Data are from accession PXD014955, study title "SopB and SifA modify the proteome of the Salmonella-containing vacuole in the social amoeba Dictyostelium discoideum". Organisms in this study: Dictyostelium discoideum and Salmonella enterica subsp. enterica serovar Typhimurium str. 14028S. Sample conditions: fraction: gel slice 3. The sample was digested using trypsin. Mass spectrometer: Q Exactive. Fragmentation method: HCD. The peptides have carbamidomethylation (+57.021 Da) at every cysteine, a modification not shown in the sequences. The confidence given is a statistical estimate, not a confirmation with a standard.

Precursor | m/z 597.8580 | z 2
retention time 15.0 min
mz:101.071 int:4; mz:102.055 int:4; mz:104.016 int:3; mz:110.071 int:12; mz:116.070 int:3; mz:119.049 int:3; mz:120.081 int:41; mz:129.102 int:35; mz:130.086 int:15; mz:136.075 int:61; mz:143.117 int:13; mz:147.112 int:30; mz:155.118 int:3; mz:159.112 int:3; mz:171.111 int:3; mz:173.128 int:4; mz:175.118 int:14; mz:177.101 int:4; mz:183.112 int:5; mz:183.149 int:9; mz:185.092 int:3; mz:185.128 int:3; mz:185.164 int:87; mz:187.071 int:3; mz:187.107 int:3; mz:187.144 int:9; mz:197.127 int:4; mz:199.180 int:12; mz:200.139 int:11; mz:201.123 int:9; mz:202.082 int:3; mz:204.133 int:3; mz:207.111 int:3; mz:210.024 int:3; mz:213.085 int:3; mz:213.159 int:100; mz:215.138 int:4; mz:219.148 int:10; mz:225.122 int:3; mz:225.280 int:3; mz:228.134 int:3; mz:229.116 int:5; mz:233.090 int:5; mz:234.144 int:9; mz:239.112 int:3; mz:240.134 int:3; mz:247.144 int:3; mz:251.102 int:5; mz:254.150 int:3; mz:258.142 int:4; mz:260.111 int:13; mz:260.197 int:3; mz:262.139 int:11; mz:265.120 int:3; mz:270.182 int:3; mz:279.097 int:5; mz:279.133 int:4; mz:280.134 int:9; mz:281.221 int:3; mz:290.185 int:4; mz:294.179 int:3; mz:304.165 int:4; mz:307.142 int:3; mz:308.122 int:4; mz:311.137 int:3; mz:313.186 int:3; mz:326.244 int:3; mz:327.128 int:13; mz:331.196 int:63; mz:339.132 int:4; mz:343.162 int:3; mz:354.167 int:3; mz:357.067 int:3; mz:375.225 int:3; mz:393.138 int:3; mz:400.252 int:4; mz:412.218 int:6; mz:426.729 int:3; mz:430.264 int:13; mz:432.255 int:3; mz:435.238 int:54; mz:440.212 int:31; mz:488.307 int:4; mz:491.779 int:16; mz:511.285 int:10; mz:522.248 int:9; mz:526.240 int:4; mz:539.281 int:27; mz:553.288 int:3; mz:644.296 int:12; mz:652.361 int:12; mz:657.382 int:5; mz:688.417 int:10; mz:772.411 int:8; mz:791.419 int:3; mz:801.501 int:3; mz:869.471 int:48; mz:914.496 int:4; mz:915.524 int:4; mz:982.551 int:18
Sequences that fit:
- LVLPDNIVPSK | 0.99
Chemical formula: C55H95N13O16
Monoisotopic mass: 1193.7020 Da
Backbone bonds with an ion: 8 of 10
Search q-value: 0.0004
Source protein: Aminopeptidase (psaB, Q55CY7)
Protein positions: 14-24
Measured neutral mass: 1193.701 Da
Order taken from the database: L1-V2, D5-N6
Fragment assignments: y1-H2O at 129.102 | y1-NH3 at 130.086 | y1 at 147.112 | int. PS at 185.092 | a2 at 185.164 | int. VP at 197.127 | int. NI-CO at 200.139 | int. PD at 213.085 | b2 at 213.159 | int. NI at 228.134 | y2 at 234.144 | y3-H2O at 313.186 | b3 at 326.244 | int. PDN at 327.128 | y3 at 331.196 | int. DNI at 343.162 | y8-NH3^2+ at 426.729 | y4 at 430.264 | y8^2+ at 435.238 | int. LPDN at 440.212 | y9^2+ at 491.779 | int. PDNIV at 539.281 | b6 at 652.361 | y7 at 772.411 | y8 at 869.471 | y9 at 982.551